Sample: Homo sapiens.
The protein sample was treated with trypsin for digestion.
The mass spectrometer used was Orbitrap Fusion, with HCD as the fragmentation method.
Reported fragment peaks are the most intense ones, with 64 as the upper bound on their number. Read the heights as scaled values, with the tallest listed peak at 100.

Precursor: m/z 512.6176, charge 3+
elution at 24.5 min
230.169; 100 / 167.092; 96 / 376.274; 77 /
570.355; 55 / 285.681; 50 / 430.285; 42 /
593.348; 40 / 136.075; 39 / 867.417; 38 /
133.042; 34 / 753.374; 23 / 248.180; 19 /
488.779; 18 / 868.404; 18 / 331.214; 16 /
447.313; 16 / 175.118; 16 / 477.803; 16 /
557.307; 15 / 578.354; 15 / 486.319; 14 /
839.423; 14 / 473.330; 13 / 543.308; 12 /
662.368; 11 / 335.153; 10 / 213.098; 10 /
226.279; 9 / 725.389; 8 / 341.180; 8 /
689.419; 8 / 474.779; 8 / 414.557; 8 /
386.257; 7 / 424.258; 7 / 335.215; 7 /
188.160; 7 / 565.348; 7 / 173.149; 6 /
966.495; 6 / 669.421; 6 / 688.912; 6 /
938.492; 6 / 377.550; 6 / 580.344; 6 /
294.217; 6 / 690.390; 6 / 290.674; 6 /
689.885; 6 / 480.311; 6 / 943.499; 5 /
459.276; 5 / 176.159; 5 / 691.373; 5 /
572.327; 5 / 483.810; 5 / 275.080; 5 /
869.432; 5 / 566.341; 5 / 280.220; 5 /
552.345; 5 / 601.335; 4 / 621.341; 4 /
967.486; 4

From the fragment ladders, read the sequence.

Given a precursor m/z of 512.6176 and a charge of 3+, the neutral mass equals 1534.831 Da.

Stepping through the y ions from the C-terminus, beginning from water plus a proton (19.018):
y1 376.274: +357.256 = K(+229.16)
y2 570.355: +194.081 = H(+57.02)
y3 669.421: +99.066 = V
y5 943.499: +274.078 = maybe C(+57.02) + N; order not shown
Mass difference, last y ion to MH+: 592.34 = a stretch of undetermined residues

In the b series, reading runs from the N-terminus and begins at a proton (1.007):
b1 331.214: +330.207 = T with the terminal +229.16
b2 430.285: +99.071 = V
b3 593.348: +163.063 = Y
b4 753.374: +160.026 = C(+57.02)
b5 867.417: +114.043 = N
b6 966.495: +99.078 = V
Delta mass, final b ion to full peptide (MH+ minus water): 551.33 = a stretch of undetermined residues

The match is (tmt)-TVYC(cam)NVH(cam)K(tmt) (calculated mass 1534.833 Da).

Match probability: 90%
Explained peaks:
ion	m/z
y1	376.274
y2	570.355
y2^2	285.681
y3	669.421
y3^2	335.215
y5	943.499
b1	331.214
b2	430.285
b3	593.348
b4	753.374
b5	867.417
b6	966.495
y2-H2O	552.345
a3	565.348
a5	839.423
a6	938.492
immonium C(cam)	133.042
immonium Y	136.075
cleaved tag	230.169